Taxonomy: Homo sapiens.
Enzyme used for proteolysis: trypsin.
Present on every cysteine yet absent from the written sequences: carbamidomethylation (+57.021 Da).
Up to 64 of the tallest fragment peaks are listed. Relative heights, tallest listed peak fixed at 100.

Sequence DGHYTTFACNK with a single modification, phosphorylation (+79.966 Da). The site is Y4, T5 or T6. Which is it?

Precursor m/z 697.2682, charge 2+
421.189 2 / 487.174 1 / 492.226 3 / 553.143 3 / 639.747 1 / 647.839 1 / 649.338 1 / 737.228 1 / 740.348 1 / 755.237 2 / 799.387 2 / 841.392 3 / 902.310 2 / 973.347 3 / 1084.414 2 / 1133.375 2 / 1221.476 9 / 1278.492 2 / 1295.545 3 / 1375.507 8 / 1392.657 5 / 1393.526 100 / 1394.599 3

The modification is placed on Y4, which gives DGHY(+79.97)TTFACNK. With the modification on Y4 there is a fit to b4+ at 553.143 and y7+ at 841.392; with it on T5 there is not. Y4 accounts for b4+ at 553.143, y6+ at 740.348 and y7+ at 841.392, which T6 cannot do.

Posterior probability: 99%
Explained peaks:
421.189 → y3+ +CNK
492.226 → y4+ +A
740.348 → y6+ +TF
841.392 → y7+ +T
1084.414 → y8+ +Y(+79.97)
1221.476 → y9+ +H
1278.492 → y10+ +G
639.747 → y10++
553.143 → b4+
755.237 → b6+ +TT
902.310 → b7+ +F
973.347 → b8+ +A
487.174 → b8++
1133.375 → b9+ +C
737.228 → b6-H2O+
1393.526 → precursor+